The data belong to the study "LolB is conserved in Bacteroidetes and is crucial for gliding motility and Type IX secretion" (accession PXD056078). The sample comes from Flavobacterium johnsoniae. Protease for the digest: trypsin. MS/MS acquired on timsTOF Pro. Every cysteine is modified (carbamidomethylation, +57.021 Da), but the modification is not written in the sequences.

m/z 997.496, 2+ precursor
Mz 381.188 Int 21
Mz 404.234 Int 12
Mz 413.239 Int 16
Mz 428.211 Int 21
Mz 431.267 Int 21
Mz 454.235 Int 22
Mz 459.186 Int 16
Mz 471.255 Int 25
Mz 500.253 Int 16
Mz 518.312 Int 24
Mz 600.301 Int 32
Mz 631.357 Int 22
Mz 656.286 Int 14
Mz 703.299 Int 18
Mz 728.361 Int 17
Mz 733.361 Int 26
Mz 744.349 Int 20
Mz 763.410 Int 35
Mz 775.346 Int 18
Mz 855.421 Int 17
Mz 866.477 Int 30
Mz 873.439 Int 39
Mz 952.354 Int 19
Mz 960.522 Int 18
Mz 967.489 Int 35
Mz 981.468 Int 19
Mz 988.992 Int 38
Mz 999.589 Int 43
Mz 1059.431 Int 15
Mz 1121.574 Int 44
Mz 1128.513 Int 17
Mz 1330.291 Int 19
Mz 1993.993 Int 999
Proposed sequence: TAAQVESSVNAAYANLQTR, 60%
Observed mass: 1992.977 Da
Labelled peaks:
* 631.357 = y5+
* 1121.574 = y10+
* 471.255 = b5+
* 600.301 = b6+
* 873.439 = b9+
* 454.235 = b5-NH3+
* 855.421 = b9-H2O+
* 988.992 = prec-NH3++
* 1993.993 = prec+